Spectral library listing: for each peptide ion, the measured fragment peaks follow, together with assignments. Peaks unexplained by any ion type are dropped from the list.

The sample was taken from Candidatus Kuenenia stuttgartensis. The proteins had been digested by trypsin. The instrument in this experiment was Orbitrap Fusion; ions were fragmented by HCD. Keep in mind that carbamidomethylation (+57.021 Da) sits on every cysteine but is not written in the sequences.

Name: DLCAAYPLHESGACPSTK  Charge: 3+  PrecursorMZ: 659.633
mz = 129.1031 int = 43 label = y1-H2O
mz = 133.0439 int = 477 label = imm(C(cam))
mz = 136.0766 int = 186 label = imm(Y)
mz = 147.1137 int = 57 label = y1
mz = 183.1503 int = 51 label = internal-PL-CO
mz = 201.1247 int = 973 label = a2
mz = 204.0814 int = 200 label = internal-CA-CO
mz = 211.1458 int = 33 label = internal-PL
mz = 229.1196 int = 227 label = b2
mz = 232.0764 int = 170 label = internal-CA
mz = 248.1620 int = 76 label = y2
mz = 261.1249 int = 39 label = internal-YP
mz = 267.1104 int = 40 label = internal-HE
mz = 303.1139 int = 415 label = internal-CAA
mz = 332.1623 int = 37 label = y6²⁺
mz = 348.2051 int = 62 label = internal-PLH
mz = 389.1512 int = 200 label = b3
mz = 414.2371 int = 41 label = y4-H2O
mz = 432.2477 int = 322 label = y4
mz = 460.1886 int = 51 label = b4
mz = 466.1782 int = 53 label = internal-CAAY
mz = 477.2480 int = 60 label = internal-PLHE
mz = 528.2357 int = 36 label = y10-H2O²⁺
mz = 531.2262 int = 42 label = b5
mz = 537.2407 int = 497 label = y10²⁺
mz = 583.5994 int = 32 label = y16³⁺
mz = 592.2797 int = 96 label = y5
mz = 593.7832 int = 76 label = y11²⁺
mz = 633.3047 int = 101 label = y12-H2O²⁺
mz = 642.3098 int = 999 label = y12²⁺
mz = 714.8365 int = 37 label = y13-H2O²⁺
mz = 720.3388 int = 128 label = y7
mz = 723.8420 int = 453 label = y13²⁺
mz = 759.3607 int = 265 label = y14²⁺
mz = 794.8793 int = 361 label = y15²⁺
mz = 807.3713 int = 362 label = y8
mz = 866.3846 int = 35 label = y16-NH3²⁺
mz = 874.8953 int = 254 label = y16²⁺
mz = 918.4043 int = 58 label = y9-H2O
mz = 936.4149 int = 403 label = y9
mz = 1073.4738 int = 346 label = y10
mz = 1186.5586 int = 102 label = y11
mz = 1283.6117 int = 406 label = y12
Confidence: 99%

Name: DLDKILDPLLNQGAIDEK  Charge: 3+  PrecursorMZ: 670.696
mz = 129.1031 int = 129 label = y1-H2O
mz = 147.1137 int = 79 label = y1
mz = 183.1503 int = 88 label = internal-PL-CO
mz = 201.1246 int = 259 label = a2
mz = 211.1449 int = 70 label = internal-PL
mz = 229.1196 int = 157 label = b2
mz = 243.1101 int = 110 label = internal-NQ
mz = 244.1306 int = 72 label = internal-DK
mz = 258.1462 int = 160 label = y2-H2O
mz = 276.1569 int = 257 label = y2
mz = 371.1691 int = 77 label = internal-NQGA
mz = 391.1845 int = 298 label = y3
mz = 407.2238 int = 68 label = b7²⁺
mz = 455.7502 int = 152 label = b8²⁺
mz = 472.2427 int = 96 label = b4
mz = 504.2695 int = 154 label = y4
mz = 567.3163 int = 113 label = b5-H2O
mz = 575.3065 int = 128 label = y5
mz = 585.3274 int = 321 label = b5
mz = 632.3284 int = 690 label = y6
mz = 698.4123 int = 286 label = b6
mz = 743.3607 int = 213 label = y7-NH3
mz = 760.3879 int = 155 label = y7
mz = 795.4287 int = 158 label = b7-H2O
mz = 813.4397 int = 999 label = b7
mz = 857.4032 int = 157 label = y8-NH3
mz = 874.4311 int = 775 label = y8
mz = 910.4931 int = 248 label = b8
mz = 970.4887 int = 137 label = y9-NH3
mz = 987.5156 int = 468 label = y9
mz = 1023.5774 int = 826 label = b9
mz = 1136.6620 int = 98 label = b10
Confidence: 99%